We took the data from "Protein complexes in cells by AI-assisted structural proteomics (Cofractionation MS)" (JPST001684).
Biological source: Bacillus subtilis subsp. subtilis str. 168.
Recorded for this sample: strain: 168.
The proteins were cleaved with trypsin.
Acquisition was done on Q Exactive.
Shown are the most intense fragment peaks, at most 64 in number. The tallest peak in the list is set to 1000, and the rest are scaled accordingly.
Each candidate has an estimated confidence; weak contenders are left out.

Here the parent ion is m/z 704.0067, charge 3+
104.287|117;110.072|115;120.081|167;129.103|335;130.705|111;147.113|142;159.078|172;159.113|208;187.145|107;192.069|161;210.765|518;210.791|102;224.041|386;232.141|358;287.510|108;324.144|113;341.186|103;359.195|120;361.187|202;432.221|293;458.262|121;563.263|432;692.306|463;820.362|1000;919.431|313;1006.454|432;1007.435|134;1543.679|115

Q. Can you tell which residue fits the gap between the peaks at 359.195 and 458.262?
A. Gap 99.067: valine (V), residue mass 99.068.

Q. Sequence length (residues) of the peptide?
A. A total of 21 residues.

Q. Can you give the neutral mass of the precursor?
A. 2108.998 Da, which is the difference m/z − 1.00728 multiplied by 3.

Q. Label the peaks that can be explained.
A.
ion	m/z
y2 +GR	232.141
y3 +E	361.187
y4 +A	432.221
y5 +M	563.263
y6 +E	692.306
y7 +Q	820.362
y8 +V	919.431
y9 +S	1006.454
b2 +TG	159.078
b4 +SI	359.195
b5 +V	458.262
b4-H2O	341.186

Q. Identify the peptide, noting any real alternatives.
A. TGSIVSSNTSGISVQEMAEGR - high

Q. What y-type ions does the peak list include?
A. y2, y3, y4, y5, y6, y7, y8 and y9.

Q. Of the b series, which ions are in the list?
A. b2, b4 and b5.

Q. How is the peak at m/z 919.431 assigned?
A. The peak at m/z 919.431 comes from y8, that is, the last 8 residues (VQEMAEGR), charge 1+.

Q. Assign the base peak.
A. The signal at m/z 820.362 is annotated y7: the last 7 residues (QEMAEGR), charge 1+.